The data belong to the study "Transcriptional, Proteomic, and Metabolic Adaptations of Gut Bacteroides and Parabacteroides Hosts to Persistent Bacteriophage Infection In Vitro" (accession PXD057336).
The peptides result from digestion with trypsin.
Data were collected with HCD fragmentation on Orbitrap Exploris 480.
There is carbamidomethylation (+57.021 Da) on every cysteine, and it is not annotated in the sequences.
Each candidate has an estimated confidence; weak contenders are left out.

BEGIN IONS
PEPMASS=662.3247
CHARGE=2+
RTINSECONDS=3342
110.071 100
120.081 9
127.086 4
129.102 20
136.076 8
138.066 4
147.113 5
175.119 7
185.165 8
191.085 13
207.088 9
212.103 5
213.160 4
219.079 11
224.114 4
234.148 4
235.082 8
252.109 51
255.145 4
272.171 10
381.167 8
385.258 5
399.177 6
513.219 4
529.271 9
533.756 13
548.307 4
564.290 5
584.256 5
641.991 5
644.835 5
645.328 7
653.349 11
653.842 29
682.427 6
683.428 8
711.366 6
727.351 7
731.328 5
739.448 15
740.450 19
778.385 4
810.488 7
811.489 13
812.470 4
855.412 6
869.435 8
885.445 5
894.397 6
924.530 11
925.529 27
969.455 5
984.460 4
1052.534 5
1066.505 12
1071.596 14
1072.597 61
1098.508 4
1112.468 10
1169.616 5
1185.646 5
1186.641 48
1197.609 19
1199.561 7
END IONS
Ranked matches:
  SGLPNQYFQNR [90%]
Formula: C58H86N18O18
Calculated monoisotopic mass: 1322.6367 Da
Mass error: -1.4 ppm
Matched intensity: 10%
Stretches of unproven order: S1-L3, F8-N10
Marked peaks:
120.081 → F immonium
136.076 → Y immonium
175.119 → y1
533.756 → y8^2+
564.290 → y4
727.351 → y5
855.412 → y6
969.455 → y7
1066.505 → y8
Further peaks fit a co-eluting peptide: HNFNAGPSILPR (2+, m/z 661.85): b2 252.109, y2 272.171, y3 385.258, b3 399.177, b4 513.219, b5 584.256, y6 682.427, y7 739.448, y8 810.488, y9 924.530, y10 1071.596